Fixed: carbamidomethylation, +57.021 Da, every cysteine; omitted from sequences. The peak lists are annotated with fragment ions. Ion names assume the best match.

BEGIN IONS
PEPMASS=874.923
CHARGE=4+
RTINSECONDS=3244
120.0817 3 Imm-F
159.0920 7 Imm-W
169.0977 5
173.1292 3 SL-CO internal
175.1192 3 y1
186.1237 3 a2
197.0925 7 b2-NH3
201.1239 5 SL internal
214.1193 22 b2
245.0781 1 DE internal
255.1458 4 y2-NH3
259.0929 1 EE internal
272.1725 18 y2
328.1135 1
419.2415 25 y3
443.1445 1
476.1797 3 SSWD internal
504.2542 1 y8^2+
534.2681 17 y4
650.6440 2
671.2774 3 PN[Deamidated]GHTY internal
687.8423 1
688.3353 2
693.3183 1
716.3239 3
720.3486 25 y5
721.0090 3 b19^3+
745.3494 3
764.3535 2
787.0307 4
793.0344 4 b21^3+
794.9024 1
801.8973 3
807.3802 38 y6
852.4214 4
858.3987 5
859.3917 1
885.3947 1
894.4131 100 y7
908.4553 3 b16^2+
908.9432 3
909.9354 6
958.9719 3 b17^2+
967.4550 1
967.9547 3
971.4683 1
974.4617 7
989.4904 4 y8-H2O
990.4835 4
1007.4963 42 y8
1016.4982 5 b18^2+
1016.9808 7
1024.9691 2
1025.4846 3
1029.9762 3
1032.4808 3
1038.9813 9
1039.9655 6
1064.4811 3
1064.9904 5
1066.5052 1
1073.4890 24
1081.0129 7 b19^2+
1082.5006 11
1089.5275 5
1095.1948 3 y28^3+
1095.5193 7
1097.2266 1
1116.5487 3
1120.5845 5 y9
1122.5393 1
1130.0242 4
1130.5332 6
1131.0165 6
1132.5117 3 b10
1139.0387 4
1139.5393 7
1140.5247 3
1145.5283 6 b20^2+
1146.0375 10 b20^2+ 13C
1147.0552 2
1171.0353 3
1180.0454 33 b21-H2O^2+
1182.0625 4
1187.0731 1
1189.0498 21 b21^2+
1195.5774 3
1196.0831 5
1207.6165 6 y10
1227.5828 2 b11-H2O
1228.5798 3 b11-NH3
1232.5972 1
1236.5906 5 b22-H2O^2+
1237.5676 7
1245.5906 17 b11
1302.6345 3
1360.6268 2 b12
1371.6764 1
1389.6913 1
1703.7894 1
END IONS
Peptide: VNPN[Deamidated]GHTYTFIDKVDLTDEESLLSSWDFPR
Conf.: very high
Elemental formula: C157H230N38O53 | Calculated mass: 3495.6470 Da | Intensity explained: 68% | Backbone bonds with an ion: 18 of 29 | Protein match: Melanoma-associated antigen B2 (MAGEB2, O15479) | Protein positions: 171-200 | Species: Homo sapiens | Neutral mass: 3495.663 Da

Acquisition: Species of origin: Homo sapiens. Proteins were subjected to digestion with trypsin. MS/MS fragmentation: HCD.